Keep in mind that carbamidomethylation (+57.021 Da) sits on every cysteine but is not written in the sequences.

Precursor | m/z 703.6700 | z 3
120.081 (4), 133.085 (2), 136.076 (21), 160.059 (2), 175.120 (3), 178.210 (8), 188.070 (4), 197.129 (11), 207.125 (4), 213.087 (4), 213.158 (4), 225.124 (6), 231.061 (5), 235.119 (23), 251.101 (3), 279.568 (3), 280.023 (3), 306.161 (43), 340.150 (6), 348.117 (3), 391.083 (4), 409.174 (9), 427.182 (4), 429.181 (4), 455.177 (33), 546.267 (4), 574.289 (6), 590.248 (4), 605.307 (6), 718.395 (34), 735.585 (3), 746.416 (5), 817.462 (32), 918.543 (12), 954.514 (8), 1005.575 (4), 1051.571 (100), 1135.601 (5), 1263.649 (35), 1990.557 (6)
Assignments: 175.120 = y1 +R | 306.161 = y2 +M | 605.307 = y5 +LAD | 718.395 = y6 +L | 817.462 = y7 +V | 954.514 = y8 +H | 1051.571 = y9 +P | 1263.649 = y11 +PD | 225.124 = b2 +(pyro)-QI | 340.150 = b3 +D | 455.177 = b4 +D | 197.129 = a2 | 427.182 = a4 | 207.125 = int(PH-CO) | 213.087 = int(DP) | 213.158 = int(VL) | 231.061 = int(DD) | 235.119 = int(PH) | 546.267 = int(PDPHV) | 136.076 = Imm-Y
Top hit: (pyro)-QIDDYLDPDPHVLLADMR
How sure: almost certain
Modifications: cyclisation to pyroglutamate on the N-terminus; Chemical formula: C93H141N23O31S; Calculated mass: 2107.9885 Da; Matched intensity: 80%; Cleavages seen: 11 of 17; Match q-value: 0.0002; Neutral mass: 2107.988 Da; Order taken from the database: Q1-I2, Y5-D7, P8-D9, L14-D16

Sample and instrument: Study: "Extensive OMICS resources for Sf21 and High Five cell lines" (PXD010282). The study covers Spodoptera frugiperda and Trichoplusia ni. Conditions of this sample: strain: High Five; material: cells; extract: tryptic peptides, high pH reversed-phase prefractionated; method: MaxQuant Andromeda peak list, HCD FTMS. Digested with trypsin. Fragment peaks have been charge-reduced to 1+ wherever their charge could be determined.